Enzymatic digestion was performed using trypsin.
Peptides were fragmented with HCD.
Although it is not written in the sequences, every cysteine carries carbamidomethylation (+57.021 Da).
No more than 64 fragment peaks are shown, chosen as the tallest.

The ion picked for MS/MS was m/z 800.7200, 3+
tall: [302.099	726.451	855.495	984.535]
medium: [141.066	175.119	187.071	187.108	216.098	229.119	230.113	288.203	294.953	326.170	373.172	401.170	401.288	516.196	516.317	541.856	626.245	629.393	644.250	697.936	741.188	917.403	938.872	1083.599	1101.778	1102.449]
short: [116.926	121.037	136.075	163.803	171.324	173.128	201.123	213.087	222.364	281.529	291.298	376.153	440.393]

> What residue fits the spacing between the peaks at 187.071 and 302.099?
Peak-to-peak difference 115.028; matches aspartate (D), residue mass 115.027.

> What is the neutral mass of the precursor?
2399.138 Da. Working: subtract the proton mass 1.00728 from the m/z, then multiply by 3.

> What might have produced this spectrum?
- ADDVDQQQTTNTVEEPLDLIR (near certain, 99%)

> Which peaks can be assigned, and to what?
173.128 -> int. TV-CO | 175.119 -> y(1) | 187.071 -> b(2) | 201.123 -> int. TV | 216.098 -> int. TN | 229.119 -> int. VE | 230.113 -> int. QT | 288.203 -> y(2) | 302.099 -> b(3) | 326.170 -> int. PLD | 373.172 -> a(4) | 401.170 -> b(4) | 401.288 -> y(3) | 516.196 -> b(5) | 516.317 -> y(4) | 626.245 -> b(6)-H2O | 629.393 -> y(5) | 644.250 -> b(6) | 726.451 -> y(6) | 855.495 -> y(7) | 984.535 -> y(8) | 1083.599 -> y(9) | 1102.449 -> b(10)

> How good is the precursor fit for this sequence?
Taking 800.7224 as the calculated m/z, the error equals -2.9 ppm.

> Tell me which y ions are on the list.
y1, y2, y3, y4, y5, y6, y7, y8 and y9.

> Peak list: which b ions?
b2, b3, b4, b5, b6 and b10.

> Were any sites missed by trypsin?
Zero.